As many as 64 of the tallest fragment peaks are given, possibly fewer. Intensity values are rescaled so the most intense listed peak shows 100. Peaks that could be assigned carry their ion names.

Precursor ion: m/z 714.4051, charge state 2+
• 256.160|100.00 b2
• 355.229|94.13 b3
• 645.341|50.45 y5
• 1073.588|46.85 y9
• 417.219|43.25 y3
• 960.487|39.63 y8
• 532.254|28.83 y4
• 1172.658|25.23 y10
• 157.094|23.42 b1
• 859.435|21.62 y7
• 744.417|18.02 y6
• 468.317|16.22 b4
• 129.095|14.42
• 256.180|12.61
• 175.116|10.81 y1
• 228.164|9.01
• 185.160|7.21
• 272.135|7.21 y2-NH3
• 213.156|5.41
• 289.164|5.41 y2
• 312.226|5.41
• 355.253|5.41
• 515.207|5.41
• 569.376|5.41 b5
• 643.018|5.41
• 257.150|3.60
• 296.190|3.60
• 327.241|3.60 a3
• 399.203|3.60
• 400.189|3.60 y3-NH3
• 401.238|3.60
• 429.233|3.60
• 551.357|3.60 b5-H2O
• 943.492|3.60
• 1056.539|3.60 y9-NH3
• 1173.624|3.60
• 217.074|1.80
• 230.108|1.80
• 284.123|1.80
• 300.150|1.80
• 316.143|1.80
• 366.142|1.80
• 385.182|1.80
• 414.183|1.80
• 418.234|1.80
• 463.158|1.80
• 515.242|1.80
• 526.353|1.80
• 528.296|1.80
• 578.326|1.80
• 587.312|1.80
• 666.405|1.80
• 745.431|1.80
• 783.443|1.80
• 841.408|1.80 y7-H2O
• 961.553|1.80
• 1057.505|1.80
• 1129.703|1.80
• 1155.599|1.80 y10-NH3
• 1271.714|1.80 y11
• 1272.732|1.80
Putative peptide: (+43.01)-LVVITDVIDQNR
Match confidence: fairly confident, 90%
Modifications: carbamylation on the N-terminus; Explained intensity: 80%; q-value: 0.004; From protein: Large ribosomal subunit protein eL14 domain-containing protein (CHLRE_17g701200v5, A8IQE3); Residues: 24-35; Protein's organism: Chlamydomonas reinhardtii; Observed mass: 1426.796 Da; Stretches of unproven order: none

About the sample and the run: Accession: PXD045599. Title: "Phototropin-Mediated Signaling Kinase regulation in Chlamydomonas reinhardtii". Source species: Chlamydomonas reinhardtii. The digestion used trypsin. Spectra from TripleTOF 5600.